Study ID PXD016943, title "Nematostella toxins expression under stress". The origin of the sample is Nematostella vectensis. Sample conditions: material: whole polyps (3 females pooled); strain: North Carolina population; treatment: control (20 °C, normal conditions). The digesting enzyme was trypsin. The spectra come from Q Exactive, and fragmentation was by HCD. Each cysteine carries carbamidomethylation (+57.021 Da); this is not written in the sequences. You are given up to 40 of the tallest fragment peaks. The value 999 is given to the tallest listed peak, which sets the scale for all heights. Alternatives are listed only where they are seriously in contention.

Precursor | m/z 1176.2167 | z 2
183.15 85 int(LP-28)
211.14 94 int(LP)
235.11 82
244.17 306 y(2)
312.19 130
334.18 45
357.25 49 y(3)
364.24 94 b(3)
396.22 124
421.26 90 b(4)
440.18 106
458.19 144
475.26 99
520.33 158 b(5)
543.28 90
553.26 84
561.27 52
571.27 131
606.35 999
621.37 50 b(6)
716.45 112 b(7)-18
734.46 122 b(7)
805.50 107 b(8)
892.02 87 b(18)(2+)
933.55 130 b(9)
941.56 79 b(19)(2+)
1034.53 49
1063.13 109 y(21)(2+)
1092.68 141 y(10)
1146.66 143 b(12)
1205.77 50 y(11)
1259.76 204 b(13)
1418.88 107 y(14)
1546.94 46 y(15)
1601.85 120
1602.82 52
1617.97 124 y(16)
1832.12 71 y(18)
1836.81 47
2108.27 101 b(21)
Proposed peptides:
1. LLHGVTIAQGGVLPNIQAVLLPK, probability 99%
Modifications: none; Formula: C109H187N29O28; Precursor mass error: +3.7 ppm; Intensity explained: 53%; Neutral mass: 2350.419 Da; Residues whose order the peaks leave open: G10-V12, P14-A18, P22-K23